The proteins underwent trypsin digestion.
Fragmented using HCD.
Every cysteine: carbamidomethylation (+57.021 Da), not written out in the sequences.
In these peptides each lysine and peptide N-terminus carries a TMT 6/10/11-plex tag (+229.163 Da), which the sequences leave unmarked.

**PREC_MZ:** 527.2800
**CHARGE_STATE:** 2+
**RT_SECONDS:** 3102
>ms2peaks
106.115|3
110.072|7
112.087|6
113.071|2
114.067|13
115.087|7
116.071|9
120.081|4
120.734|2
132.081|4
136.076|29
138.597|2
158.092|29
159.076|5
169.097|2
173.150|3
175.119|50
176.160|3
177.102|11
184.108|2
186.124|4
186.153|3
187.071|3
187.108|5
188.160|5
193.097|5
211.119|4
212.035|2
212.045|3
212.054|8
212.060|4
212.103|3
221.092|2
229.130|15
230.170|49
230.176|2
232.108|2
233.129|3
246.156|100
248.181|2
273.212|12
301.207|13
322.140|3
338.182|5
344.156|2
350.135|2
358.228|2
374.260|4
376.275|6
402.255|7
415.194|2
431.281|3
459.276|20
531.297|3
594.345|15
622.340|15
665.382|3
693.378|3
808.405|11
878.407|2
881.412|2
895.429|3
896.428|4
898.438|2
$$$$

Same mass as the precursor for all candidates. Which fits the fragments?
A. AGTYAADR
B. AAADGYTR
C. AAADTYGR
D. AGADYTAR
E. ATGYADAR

Result: E, ATGYADAR. Matched b and y ion counts: 6 for A, 2 for B, 2 for C, 5 for D and 8 for E.

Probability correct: 99%
Peak identities: 175.12: y1 | 246.16: y2 | 301.21: b1 | 402.26: b2 | 459.28: b3 | 622.34: b4 | 693.38: b5 | 808.41: b6 | 158.09: y1-NH3 | 229.13: y2-NH3 | 344.16: y3-NH3 | 415.19: y4-NH3 | 273.21: a1 | 374.26: a2 | 431.28: a3 | 594.35: a4 | 665.38: a5 | 159.08: internal TG | 187.07: internal AD | 193.10: internal GY-CO | 221.09: internal GY | 322.14: internal TGY | 350.14: internal YAD | 112.09: immonium R-NH3 | 136.08: immonium Y | 230.17: whole tag